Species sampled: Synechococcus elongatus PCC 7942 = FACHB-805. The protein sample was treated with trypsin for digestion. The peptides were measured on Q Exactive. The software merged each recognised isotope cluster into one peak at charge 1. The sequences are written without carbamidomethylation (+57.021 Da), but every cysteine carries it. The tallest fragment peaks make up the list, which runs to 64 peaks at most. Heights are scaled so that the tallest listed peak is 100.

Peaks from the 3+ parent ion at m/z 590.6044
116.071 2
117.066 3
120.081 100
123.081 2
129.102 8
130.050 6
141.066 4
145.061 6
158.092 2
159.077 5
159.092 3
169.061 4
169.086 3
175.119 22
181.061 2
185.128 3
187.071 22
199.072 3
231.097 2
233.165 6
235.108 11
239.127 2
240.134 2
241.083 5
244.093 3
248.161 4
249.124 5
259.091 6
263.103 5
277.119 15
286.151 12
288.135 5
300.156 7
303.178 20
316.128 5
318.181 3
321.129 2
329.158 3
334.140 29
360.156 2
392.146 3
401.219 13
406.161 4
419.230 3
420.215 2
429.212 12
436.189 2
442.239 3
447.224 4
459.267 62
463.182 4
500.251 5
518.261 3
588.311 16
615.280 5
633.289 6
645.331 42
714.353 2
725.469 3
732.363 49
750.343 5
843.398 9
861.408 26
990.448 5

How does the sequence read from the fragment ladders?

From precursor m/z 590.6044 and charge 3+, the neutral mass comes to 1768.791 Da.

Starting from water plus a proton (19.018), the y series reads from the C-terminus:
y1 175.119: +156.101 = R
y2 303.178: +128.059 = Q
y? 459.267: +156.089 = a gap that fits R, or G + V (order open)
y? 588.311: +129.044 = E
y? 645.331: +57.020 = G
y? 732.363: +87.032 = S
y? 861.408: +129.045 = E
y? 990.448: +129.040 = E
Taking the last y ion from MH+ leaves 779.35 = an unassigned stretch

Here is the b series, read from the N-terminus and starting from a proton (1.007):
b? 187.071: +186.064 = a gap that fits W, or A + D, or E + G (order open)
b? 334.140: +147.069 = F
b? 447.224: +113.084 = L/I
b? 518.261: +71.037 = A
b? 633.289: +115.028 = D

Across the two ladders, b 633.289 to the complement of y 990.448: 147.07 = F

From these steps alone: [gap 186.064]FLADFEESGE[gap 156.089]QR. L stands for leucine or isoleucine, which have the same mass.

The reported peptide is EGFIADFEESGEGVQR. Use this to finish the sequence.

186.064 = EG (calculated 186.064)
156.089 = GV (calculated 156.090)
Calculated mass 1768.790 Da; observed 1768.791 Da.

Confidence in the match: 99%
Ions assigned:
ion	m/z
int. SG-CO	117.066
immonium F	120.081
int. SG	145.061
y1-NH3	158.092
a2	159.077
b2-H2O	169.061
y1	175.119
int. IA	185.128
b2	187.071
int. EE-CO	231.097
int. DF-CO	235.108
int. EE-H2O	241.083
int. GEG	244.093
int. FE-CO	249.124
int. EE	259.091
int. DF	263.103
int. FE	277.119
y2-NH3	286.151
int. IAD	300.156
y2	303.178
b3-H2O	316.128
int. GFI	318.181
b3	334.140
int. DFE	392.146
int. FEE	406.161
a4	419.230
b4-H2O	429.212
y4-NH3	442.239
b4	447.224
y4	459.267
int. ADFE	463.182
b5-H2O	500.251
b5	518.261
y5	588.311
b6-H2O	615.280
b6	633.289
y6	645.331
y7-H2O	714.353
y7	732.363
y8-H2O	843.398
y8	861.408
y9	990.448